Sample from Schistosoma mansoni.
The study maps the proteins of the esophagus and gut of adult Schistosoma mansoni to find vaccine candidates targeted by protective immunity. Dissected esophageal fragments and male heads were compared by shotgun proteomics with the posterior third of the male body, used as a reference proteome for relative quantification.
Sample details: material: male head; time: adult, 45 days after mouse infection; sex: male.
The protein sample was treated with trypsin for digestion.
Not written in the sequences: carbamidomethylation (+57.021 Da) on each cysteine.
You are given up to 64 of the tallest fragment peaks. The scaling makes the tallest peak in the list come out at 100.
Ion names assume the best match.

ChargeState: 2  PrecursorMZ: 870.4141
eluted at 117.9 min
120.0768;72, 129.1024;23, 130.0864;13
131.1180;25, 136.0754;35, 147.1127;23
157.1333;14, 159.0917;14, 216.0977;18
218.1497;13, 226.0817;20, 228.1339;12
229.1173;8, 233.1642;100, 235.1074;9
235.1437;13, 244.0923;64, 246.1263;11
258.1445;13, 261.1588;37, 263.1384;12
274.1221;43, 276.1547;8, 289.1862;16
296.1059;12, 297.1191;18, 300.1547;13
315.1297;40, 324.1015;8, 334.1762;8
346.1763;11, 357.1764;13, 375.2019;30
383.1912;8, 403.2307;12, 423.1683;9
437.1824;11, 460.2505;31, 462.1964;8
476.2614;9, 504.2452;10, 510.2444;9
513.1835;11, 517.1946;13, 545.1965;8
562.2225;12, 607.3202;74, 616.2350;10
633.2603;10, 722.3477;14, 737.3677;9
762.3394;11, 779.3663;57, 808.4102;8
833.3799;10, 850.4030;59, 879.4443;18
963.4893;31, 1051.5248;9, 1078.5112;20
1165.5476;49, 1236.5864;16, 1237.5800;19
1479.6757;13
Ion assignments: y1 +K 147.11, y2 +A 218.15, y3 +A 289.19, y4 +N 403.23, y5 +G 460.25, y6 +F 607.32, y7 +D 722.35, y8 +G 779.37, y9 +A 850.40, y10 +L 963.49, y11 +D 1078.51, y12 +S 1165.55, y13 +A 1236.59, y15 +NE 1479.68, b2 +FI 261.16, b3 +N 375.20, b4 +E 504.25, y1-H2O 129.10, y1-NH3 130.09, y8-NH3 762.34, y9-NH3 833.38, a2 233.16, int. NE-CO 216.10, int. NE-H2O 226.08, int. IN 228.13, int. DL 229.12, int. NE 244.09, int. NEA-H2O 297.12, int. DLA 300.15, int. NEA 315.13, int. INE 357.18, y13 M+1 1237.58
Possible sequences:
- FINEASDLAGDFGNAAK | 99%
PTMs: none
Calculated mass: 1738.8162 Da
Error: -1.5 ppm
Intensity explained: 65%
Backbone bonds with an ion: 15 of 16
Source protein: Receptor expression-enhancing protein (A0A3Q0KJR0)
Residues: 157-173
Protein's organism: Schistosoma mansoni
Measured neutral mass: 1738.814 Da
Residues the ladder does not order: F1-I2